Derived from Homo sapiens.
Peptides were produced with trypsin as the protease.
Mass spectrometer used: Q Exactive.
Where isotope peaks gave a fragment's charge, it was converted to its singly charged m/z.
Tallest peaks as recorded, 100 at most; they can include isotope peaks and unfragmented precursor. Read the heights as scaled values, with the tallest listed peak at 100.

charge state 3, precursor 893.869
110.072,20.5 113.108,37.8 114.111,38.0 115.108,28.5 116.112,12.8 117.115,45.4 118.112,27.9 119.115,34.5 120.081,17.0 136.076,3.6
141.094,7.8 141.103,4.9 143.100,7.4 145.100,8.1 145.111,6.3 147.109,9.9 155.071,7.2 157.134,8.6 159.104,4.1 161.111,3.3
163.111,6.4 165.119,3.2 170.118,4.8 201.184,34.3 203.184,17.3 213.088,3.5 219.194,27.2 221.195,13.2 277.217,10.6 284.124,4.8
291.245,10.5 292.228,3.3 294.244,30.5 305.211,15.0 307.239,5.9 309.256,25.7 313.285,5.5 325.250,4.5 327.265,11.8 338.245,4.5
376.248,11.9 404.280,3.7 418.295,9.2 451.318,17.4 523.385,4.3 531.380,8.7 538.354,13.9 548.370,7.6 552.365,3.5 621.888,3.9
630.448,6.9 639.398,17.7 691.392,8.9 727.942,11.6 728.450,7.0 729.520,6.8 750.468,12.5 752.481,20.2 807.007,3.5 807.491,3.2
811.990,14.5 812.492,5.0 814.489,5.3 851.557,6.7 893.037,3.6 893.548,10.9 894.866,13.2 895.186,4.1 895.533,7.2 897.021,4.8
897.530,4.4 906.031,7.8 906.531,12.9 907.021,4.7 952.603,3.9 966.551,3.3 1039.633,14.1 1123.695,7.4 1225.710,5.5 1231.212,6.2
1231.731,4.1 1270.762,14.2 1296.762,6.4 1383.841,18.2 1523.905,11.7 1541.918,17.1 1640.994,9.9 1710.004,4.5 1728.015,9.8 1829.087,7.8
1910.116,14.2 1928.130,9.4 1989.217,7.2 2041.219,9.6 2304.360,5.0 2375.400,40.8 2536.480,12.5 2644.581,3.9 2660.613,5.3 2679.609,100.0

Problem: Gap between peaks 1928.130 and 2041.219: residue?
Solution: The difference is 113.089, which corresponds to leucine or isoleucine (L/I), residue mass 113.084.

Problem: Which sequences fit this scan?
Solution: [iTRAQ8plex]-ASLDK[iTRAQ8plex]FLASVSTVLTSK[iTRAQ8plex]
ID confidence: near certain
Competing matches: none close

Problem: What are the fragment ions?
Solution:
113.108	reporter ion
114.111	reporter ion
115.108	reporter ion
116.112	reporter ion
117.115	reporter ion
118.112	reporter ion
119.115	reporter ion
305.211	intact tag
376.248	b1
451.318	y1
538.354	y2
548.370	a3
639.398	y3
691.392	b4
727.942	b8(2+)
728.450	b8(2+) M+1
752.481	y4
811.990	b10-18(2+)
812.492	b10-18(2+) M+1
851.557	y5
906.031	b12-18(2+)
906.531	b12-17(2+)
952.603	y6
1039.633	y7
1123.695	b5
1270.762	b6
1296.762	y10
1383.841	b7
1523.905	b9-18
1541.918	b9
1640.994	b10
1710.004	b11-18
1728.015	b11
1829.087	b12
1910.116	b13-18
1928.130	b13
1989.217	y13
2041.219	b14
2304.360	y16
2679.609	parent

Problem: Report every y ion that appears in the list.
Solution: y1, y2, y3, y4, y5, y6, y7, y10, y13 and y16.

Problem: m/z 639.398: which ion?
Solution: m/z 639.398 is assigned as y3, that is, the last 3 residues (TSK), charge 1+.

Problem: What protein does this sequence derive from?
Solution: Hemoglobin subunit alpha (HBA1, P69905), residues 124 to 140.

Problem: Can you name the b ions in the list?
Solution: b1, b4, b5, b6, b7, b8, b9, b10, b11, b12, b13 and b14.